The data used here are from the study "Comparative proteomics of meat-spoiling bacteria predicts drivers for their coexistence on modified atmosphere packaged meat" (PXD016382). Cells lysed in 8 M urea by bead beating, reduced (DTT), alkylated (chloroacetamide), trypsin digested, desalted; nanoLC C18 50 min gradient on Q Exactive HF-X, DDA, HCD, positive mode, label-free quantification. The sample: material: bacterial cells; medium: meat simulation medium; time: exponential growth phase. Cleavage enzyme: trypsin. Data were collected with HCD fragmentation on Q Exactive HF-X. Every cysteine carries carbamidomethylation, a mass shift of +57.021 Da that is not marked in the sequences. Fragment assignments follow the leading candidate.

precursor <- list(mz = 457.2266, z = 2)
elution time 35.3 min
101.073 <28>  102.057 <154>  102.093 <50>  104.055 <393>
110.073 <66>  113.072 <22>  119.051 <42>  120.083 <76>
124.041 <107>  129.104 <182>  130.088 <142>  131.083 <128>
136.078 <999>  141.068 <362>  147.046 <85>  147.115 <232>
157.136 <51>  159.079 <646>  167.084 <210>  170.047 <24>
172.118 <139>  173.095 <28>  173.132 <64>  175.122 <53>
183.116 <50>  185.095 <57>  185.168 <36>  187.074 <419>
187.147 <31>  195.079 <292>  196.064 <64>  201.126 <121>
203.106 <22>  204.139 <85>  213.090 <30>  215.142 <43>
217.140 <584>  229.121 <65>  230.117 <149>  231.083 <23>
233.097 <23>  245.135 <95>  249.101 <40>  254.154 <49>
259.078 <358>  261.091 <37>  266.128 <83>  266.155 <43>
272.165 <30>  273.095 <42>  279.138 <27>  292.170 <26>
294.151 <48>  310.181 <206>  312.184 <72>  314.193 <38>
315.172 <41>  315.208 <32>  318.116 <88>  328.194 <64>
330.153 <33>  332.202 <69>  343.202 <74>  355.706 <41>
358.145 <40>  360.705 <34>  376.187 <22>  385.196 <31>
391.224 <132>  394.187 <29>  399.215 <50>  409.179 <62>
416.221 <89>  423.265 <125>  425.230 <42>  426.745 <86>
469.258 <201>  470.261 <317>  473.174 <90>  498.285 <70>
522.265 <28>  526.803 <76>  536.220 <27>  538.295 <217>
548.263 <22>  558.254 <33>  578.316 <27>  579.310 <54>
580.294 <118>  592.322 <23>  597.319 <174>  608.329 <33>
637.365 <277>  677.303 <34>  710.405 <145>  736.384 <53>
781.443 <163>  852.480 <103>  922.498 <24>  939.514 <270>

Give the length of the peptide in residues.
A total of 7 residues.

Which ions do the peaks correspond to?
[(147.12, "y_1+"), (310.18, "y_2+"), (423.27, "y_3+"), (538.30, "y_4+"), (637.37, "y_5+"), (129.10, "y_1-H2O+"), (130.09, "y_1-NH3+"), (292.17, "y_2-H2O+"), (213.09, "b_2-CH4SO+"), (259.08, "b_2-H2O+"), (358.15, "b_3-H2O+"), (473.17, "b_4-H2O+"), (102.06, "a_1+"), (425.23, "parent-CH4SO++"), (328.19, "internal-VDL"), (104.06, "imm. M"), (136.08, "imm. Y")]

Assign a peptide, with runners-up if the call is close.
EM[+15.9949]VDLYK (confidence 0.99)
Likely co-fragmented peptide: GEMISAAIQHQGK/3 at m/z 457.24, with b_2+ 187.07, y_2+ 204.14, b_3+ 318.12, y_4+ 469.26, y_5+ 597.32, y_6+ 710.41, y_7+ 781.44, y_8+ 852.48, y_9+ 939.51